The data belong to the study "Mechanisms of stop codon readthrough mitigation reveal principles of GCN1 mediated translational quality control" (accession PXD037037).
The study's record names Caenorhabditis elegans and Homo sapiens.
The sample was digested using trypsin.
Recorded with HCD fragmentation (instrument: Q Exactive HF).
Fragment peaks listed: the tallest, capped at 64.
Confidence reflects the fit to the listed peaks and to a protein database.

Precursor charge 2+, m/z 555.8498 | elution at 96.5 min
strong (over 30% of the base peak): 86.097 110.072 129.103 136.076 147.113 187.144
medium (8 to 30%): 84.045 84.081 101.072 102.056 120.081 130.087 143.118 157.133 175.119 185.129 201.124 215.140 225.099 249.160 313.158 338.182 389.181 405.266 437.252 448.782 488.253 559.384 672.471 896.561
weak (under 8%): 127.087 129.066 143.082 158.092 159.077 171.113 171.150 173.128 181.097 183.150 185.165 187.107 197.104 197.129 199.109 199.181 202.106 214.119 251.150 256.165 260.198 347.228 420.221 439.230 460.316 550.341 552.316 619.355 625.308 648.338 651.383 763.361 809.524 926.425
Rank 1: TISHLVLSLK - 99%
Modifications: none | Error: +3.8 ppm | Explained intensity: 65% | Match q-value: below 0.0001
Assigned peaks: Imm-K-NH3 at 84.081, Imm-L/I at 86.097, Imm-H at 110.072, y1-H2O at 129.103, y1-NH3 at 130.087, y1 at 147.113, internal IS-CO at 173.128, a2 at 187.144, internal SH-CO at 197.104, b2-H2O at 197.129, internal IS at 201.124, b2 at 215.140, internal SH at 225.099, internal HL at 251.150, y2 at 260.198, internal ISH at 338.182, y3 at 347.228, y7^2 at 405.266, internal SHLV at 437.252, b4 at 439.230, y8^2 at 448.782, y4 at 460.316, b5 at 552.316, y5 at 559.384, b6 at 651.383, y6 at 672.471, y7 at 809.524, y8 at 896.561